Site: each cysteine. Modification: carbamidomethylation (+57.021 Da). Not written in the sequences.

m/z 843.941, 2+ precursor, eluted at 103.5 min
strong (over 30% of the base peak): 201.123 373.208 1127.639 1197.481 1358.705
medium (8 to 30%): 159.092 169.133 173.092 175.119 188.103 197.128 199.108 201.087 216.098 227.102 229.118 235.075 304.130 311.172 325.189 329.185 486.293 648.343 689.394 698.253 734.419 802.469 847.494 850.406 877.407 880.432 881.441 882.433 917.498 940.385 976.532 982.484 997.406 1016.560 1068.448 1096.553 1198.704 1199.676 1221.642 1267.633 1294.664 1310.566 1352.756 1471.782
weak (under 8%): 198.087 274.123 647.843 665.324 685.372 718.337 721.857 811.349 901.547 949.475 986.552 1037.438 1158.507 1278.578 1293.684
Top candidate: NTLCAPEVISLINSR [near certain, 99%]
Monoisotopic mass: 1685.8771 Da; Intensity explained: 28%; Backbone bonds with an ion: 7 of 14; Observed mass: 1685.867 Da
Annotated peaks: y1 (175.119) | a2 (188.103) | b2-H2O (198.087) | b2 (216.098) | b3-H2O (311.172) | b3 (329.185) | y6 (689.394) | y7 (802.469) | y8 (901.547) | y10 (1127.639) | b12-H2O (1293.684) | b12-NH3 (1294.664) | y12 (1358.705) | y13 (1471.782)
Apparently also in the isolation window: DLCDGHLEGAEIGSTEITFIPEK (3+, m/z 844.40): b2 (229.118) | y3 (373.208) | y4 (486.293) | b6 (698.253) | y7 (847.494) | b8 (940.385) | y8 (976.532) | b9 (997.406) | b10 (1068.448) | b11 (1197.481) | y11 (1221.642) | b12 (1310.566)

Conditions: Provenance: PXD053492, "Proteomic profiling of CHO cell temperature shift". Organism of origin: Cricetulus griseus. Sample conditions: strain: CHO-K1 (monoclonal antibody producing); material: cells; medium: SFM-II; treatment: 37 °C (no shift). The proteins were cleaved with trypsin. Data were collected with HCD fragmentation on Orbitrap Eclipse.